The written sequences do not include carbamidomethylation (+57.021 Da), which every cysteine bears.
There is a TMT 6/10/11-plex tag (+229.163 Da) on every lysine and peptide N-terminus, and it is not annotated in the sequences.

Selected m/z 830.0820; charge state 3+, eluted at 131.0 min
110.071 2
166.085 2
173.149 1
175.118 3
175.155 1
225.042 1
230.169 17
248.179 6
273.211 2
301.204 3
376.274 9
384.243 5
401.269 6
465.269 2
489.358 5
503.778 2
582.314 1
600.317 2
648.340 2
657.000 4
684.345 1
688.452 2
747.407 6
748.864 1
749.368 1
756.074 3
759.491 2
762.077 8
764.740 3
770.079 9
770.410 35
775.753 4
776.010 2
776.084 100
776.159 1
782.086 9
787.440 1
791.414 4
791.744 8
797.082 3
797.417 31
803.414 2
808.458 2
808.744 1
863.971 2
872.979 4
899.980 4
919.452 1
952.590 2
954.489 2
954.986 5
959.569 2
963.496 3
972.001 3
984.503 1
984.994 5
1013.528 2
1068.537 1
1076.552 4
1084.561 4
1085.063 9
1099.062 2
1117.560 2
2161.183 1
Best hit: AM(ox)S(ph)EERQRSEEAAAQLK, medium; else AM(ox)SEERQRS(ph)EEAAAQLK, very low
Same sequence; the site is what is uncertain.
Protein match: WW domain-containing protein (CHLRE_06g278234v5, A0A2K3DP80)
Neutral mass: 2487.224 Da
Matched peaks for the first candidate: cleaved tag = 230.169; a1+ = 273.211; b1+ = 301.204; y1+ = 376.274; b2-CH4SO+ = 384.243; y2+ = 489.358; y4+ = 688.452; y5+ = 759.491; prec-H3PO4+++ = 797.417; y12++ = 808.458; prec-CH4SO+++ = 808.744; y13-H2O++ = 863.971; y13++ = 872.979; y7+ = 959.569; y15-H3PO4++ = 972.001

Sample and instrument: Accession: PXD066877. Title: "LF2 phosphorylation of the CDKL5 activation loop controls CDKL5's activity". Sampled organism(s): Chlamydomonas reinhardtii. Sample conditions: method: TMT 6-plex, Q Exactive Plus. Protein cleavage by trypsin. Dissociation method: HCD.